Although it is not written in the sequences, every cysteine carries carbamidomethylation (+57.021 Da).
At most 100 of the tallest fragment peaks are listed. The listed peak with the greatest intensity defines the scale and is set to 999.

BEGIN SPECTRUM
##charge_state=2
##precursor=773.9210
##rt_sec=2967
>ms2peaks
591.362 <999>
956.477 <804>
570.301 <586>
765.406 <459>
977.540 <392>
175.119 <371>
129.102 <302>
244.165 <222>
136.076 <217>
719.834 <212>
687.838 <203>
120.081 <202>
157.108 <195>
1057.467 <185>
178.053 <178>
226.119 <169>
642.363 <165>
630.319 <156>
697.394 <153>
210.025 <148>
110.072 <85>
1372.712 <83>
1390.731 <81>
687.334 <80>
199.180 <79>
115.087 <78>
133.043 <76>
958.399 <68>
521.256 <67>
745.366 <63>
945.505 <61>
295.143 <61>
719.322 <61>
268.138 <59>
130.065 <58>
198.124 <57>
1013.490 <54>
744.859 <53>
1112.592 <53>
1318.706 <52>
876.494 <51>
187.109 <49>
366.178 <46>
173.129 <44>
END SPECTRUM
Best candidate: RQAVDTAVDGVFIR
Confidence: very strong
Mods: none | Chemical formula: C67H111N21O21 | Calculated monoisotopic mass: 1545.8263 Da | Precursor error: +0.7 ppm | Share of listed intensity explained: 57% | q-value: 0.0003 | Protein: Inter-alpha-trypsin inhibitor heavy chain H1 (ITIH1, P19827) | Position in protein: 41-54 | Taxon: Homo sapiens | Measured neutral mass: 1545.827 Da | Order not shown by the fragments: Q2-D5, A7-D9, V11-F12
Peak annotations:
ion	m/z
immonium F	120.081
y1-H2O	157.108
y1	175.119
b2-NH3	268.138
b5	570.301
y5	591.362
b12^2	630.319
prec-NH3^2	765.406
y8	876.494
b9	956.477
y9	977.540
b10	1013.490
b13	1372.712
y13	1390.731

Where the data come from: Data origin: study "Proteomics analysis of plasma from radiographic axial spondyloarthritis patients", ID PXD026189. Sample species: Homo sapiens. Sample details: material: depleted plasma; treatment: adalimumab; clinical group: axial spondyloarthritis, non-responder. Enzyme used for proteolysis: trypsin. Acquisition was done on Q Exactive HF.